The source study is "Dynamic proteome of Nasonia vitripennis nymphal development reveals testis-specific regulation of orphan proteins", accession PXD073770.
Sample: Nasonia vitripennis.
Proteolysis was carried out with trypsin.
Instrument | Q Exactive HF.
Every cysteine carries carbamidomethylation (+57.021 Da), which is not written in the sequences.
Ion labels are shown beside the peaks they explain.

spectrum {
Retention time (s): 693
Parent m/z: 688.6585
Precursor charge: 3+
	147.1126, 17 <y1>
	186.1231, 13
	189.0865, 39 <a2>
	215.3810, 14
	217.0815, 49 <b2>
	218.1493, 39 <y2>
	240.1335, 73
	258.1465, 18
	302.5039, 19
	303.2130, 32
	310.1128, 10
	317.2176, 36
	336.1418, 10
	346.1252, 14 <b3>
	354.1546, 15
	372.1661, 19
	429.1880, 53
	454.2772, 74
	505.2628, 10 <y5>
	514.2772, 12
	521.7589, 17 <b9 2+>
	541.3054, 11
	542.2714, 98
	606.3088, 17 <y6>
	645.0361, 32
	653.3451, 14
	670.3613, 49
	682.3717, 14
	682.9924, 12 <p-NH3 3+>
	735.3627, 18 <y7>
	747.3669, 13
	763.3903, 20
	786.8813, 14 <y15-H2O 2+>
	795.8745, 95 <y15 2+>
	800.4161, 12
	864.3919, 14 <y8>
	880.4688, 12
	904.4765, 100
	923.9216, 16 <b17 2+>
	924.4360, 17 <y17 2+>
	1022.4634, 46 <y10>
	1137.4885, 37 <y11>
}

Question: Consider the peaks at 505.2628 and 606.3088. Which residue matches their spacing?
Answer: That is a gap of 101.0460, so it matches threonine (T) (residue mass 101.0477).

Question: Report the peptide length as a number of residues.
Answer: It has 19 residues.

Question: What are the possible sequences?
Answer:
1. SEEKPVEKN[+0.9840]GTEETSAEAK (confidence 98%)